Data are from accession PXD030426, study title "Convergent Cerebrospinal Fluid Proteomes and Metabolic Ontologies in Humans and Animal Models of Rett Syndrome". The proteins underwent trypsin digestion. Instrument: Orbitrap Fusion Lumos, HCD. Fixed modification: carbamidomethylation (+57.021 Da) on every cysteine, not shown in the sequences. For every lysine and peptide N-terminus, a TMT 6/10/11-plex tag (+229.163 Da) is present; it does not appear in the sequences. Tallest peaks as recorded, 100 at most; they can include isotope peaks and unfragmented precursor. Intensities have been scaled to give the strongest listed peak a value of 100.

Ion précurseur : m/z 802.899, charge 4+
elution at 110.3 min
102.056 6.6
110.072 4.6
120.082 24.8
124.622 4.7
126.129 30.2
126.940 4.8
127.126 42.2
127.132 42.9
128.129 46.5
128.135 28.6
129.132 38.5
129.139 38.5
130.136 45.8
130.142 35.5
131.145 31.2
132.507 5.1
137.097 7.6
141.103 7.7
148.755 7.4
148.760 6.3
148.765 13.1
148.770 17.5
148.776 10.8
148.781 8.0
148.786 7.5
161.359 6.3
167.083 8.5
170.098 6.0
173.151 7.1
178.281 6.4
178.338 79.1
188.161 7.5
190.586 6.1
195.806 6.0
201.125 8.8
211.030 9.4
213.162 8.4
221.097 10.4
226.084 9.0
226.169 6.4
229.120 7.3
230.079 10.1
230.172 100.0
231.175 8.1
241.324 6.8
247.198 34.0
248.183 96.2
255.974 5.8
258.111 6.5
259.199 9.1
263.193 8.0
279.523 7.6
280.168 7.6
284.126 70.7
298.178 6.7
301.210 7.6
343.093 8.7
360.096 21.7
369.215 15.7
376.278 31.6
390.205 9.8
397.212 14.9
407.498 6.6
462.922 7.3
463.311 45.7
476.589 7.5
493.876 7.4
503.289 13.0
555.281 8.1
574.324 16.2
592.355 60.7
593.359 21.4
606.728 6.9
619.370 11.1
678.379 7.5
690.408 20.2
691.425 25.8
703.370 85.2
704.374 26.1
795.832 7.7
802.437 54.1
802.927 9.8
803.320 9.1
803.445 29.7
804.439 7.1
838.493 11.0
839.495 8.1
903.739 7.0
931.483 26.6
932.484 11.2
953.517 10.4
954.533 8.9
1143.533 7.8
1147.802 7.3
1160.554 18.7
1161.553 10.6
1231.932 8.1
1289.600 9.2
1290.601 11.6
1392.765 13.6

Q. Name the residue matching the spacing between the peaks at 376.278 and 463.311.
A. The interval measures 87.033 and matches serine (S), residue mass 87.032.

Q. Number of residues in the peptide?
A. Peptide length = 25 residues.

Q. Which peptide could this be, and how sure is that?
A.
- CIAEVENDEMPADLPSLAADFVESK | 0.99

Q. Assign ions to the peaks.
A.
ion	m/z
y1	376.28
y2	463.31
y3	592.36
y4	691.43
y5	838.49
y6	953.52
y11	1392.77
b1	390.21
b2	503.29
b3	574.32
b4	703.37
b6	931.48
b8	1160.55
b9	1289.60
b8-NH3	1143.53
internal AAD	258.11
internal LPS-H2O	280.17
internal PAD	284.13
internal LPS	298.18
internal PSLA	369.22
internal PADL	397.21
internal PSLAAD	555.28
imm E	102.06
imm F	120.08
intact tag	230.17
tag reporter	126.13
tag reporter	127.13
tag reporter	127.13
tag reporter	128.13
tag reporter	128.14
tag reporter	129.13
tag reporter	129.14
tag reporter	130.14
tag reporter	130.14
tag reporter	131.15
intact tag isotope	231.18
y3 isotope	593.36
b4 isotope	704.37
y5 isotope	839.50
b6 isotope	932.48
b8 isotope	1161.55
b9 isotope	1290.60

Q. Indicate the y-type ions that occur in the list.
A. y1, y2, y3, y4, y5, y6 and y11.